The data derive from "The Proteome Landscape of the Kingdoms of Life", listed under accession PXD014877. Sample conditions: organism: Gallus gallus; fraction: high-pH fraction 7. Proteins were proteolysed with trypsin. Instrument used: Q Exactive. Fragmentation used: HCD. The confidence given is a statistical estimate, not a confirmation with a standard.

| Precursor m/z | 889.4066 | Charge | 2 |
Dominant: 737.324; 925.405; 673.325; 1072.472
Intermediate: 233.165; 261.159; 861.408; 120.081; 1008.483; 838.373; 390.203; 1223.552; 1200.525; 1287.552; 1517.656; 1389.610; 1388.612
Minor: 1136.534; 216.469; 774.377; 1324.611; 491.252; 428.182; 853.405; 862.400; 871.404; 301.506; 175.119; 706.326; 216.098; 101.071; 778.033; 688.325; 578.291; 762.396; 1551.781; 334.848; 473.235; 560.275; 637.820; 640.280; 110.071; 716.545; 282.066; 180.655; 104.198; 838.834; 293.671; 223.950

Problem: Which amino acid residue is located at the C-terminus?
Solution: R, that is, arginine.

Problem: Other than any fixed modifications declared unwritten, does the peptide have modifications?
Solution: Yes. Modification entry: oxidation on M15.

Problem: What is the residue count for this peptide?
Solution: 16 residues long.

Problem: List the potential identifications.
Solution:
1. FLETSQFSTPGSSSM[Oxidation]R [0.99]

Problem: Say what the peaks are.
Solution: 737.324 y7; 925.405 y9; 673.325 y7-CH4SO; 1072.472 y10; 233.165 a2; 261.159 b2; 861.408 y9-CH4SO; 120.081 immonium F; 838.373 y8; 390.203 b3; 1200.525 y11; 1287.552 y12; 1517.656 y14; 1389.610 y13 iso1; 1388.612 y13; 1136.534 y11-CH4SO; 774.377 y8-CH4SO; 1324.611 y13-CH4SO; 491.252 b4; 853.405 b7; 175.119 y1; 216.098 internal SQ; 101.071 immonium Q; 688.325 b6-H2O; 473.235 b4-H2O; 560.275 b5-H2O; 640.280 y6

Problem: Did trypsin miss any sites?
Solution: Zero.